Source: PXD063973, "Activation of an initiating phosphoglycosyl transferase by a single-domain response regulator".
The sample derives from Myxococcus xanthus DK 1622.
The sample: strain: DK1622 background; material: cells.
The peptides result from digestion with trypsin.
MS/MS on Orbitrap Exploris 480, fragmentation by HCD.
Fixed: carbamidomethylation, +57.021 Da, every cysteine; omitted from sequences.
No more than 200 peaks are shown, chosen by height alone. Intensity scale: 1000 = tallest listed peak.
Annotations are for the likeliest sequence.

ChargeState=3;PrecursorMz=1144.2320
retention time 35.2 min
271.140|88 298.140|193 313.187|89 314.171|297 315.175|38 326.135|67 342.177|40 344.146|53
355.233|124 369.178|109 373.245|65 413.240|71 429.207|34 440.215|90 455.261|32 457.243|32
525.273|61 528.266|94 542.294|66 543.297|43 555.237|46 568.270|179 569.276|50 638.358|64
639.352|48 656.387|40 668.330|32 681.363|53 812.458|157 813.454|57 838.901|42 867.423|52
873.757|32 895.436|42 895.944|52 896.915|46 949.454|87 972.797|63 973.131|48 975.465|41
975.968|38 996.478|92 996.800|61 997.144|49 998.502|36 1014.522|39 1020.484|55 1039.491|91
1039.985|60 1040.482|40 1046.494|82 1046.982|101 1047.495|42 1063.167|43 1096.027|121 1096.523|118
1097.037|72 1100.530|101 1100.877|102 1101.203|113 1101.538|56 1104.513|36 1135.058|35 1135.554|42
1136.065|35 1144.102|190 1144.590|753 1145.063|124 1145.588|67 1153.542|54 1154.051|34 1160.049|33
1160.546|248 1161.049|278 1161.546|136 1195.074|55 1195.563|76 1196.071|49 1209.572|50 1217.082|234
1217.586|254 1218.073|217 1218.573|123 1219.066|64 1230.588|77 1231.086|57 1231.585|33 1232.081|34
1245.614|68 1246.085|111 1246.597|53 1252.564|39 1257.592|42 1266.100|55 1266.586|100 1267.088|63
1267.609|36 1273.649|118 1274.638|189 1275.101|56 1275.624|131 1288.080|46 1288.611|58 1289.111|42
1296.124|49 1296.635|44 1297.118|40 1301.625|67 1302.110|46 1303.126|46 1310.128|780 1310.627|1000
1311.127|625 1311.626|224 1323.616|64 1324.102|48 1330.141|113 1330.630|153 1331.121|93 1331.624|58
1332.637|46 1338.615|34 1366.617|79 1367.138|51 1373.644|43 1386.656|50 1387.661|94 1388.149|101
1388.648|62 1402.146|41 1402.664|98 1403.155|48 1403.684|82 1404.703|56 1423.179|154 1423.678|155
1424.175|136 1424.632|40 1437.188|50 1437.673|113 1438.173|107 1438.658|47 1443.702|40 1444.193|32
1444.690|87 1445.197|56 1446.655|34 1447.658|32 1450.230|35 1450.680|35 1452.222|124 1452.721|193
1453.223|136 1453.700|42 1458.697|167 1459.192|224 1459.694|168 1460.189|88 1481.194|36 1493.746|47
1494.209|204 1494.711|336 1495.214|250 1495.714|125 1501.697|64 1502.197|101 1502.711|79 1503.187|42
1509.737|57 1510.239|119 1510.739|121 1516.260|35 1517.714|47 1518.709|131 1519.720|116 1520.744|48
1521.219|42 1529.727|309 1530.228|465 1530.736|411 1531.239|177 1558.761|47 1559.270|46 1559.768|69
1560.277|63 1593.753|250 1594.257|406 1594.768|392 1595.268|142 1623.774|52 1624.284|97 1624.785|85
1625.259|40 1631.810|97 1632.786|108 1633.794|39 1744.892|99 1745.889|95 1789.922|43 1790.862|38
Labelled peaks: 373.245 y3, 812.458 y8, 998.502 y10, 1452.222 y27^2, 1509.737 y28^2, 1623.774 y30^2, 314.171 b3, 413.240 b4, 528.266 b5, 838.901 b16^2, 895.436 b17^2, 975.465 b18^2, 1039.491 b19^2, 1096.027 b20^2, 1160.546 b21^2, 1217.082 b22^2, 1245.614 b23^2, 1310.128 b24^2, 1423.179 b26^2, 1458.697 b27^2, 1494.209 b28^2, 1529.727 b29^2, 1593.753 b30^2, 355.233 y3-H2O, 1443.702 y27-NH3^2, 1402.664 b13-NH3, 1517.714 b14-NH3, 1301.625 b24-NH3^2, 1520.744 b29-H2O^2, 1521.219 b29-NH3^2, 271.140 int. AAQ, 298.140 int. PEA, 313.187 int. AQL, 326.135 int. EVD-H2O, 342.177 int. AAAQ, 344.146 int. EVD, 369.178 int. PEAA, 440.215 int. PEAAA, 568.270 int. PEAAAQ, 315.175 b3 iso1, 569.276 int. PEAAAQ iso1, 895.944 b17^2 iso1, 975.968 b18^2 iso1, 1039.985 b19^2 iso1, 1040.482 b19^2 iso2, 1096.523 b20^2 iso1, 1161.049 b21^2 iso1, 1161.546 b21^2 iso2, 1217.586 b22^2 iso1, 1310.627 b24^2 iso1, 1311.127 b24^2 iso2, 1311.626 b24^2 iso3, 1423.678 b26^2 iso1, 1424.175 b26^2 iso2, 1444.193 y27-NH3^2 iso1, 1444.690 y27-NH3^2 iso2, 1445.197 y27-NH3^2 iso3, 1452.721 y27^2 iso1, 1453.223 y27^2 iso2, 1459.192 b27^2 iso1, 1459.694 b27^2 iso2, 1460.189 b27^2 iso3, 1494.711 b28^2 iso1, 1495.214 b28^2 iso2, 1495.714 b28^2 iso3, 1510.239 y28^2 iso1, 1510.739 y28^2 iso2, 1530.228 b29^2 iso1, 1530.736 b29^2 iso2, 1531.239 b29^2 iso3, 1594.257 b30^2 iso1, 1594.768 b30^2 iso2, 1595.268 b30^2 iso3, 1624.284 y30^2 iso1, 1624.785 y30^2 iso2
Peptide call: AIEVDPTEAEAHRDAALCQLELGEPEAAAQLL [very strong]
Mods: only the fixed ones; Formula: C146H236N40O53S; Calculated monoisotopic mass: 3429.6722 Da; Error: +0.6 ppm; Intensity explained: 58%; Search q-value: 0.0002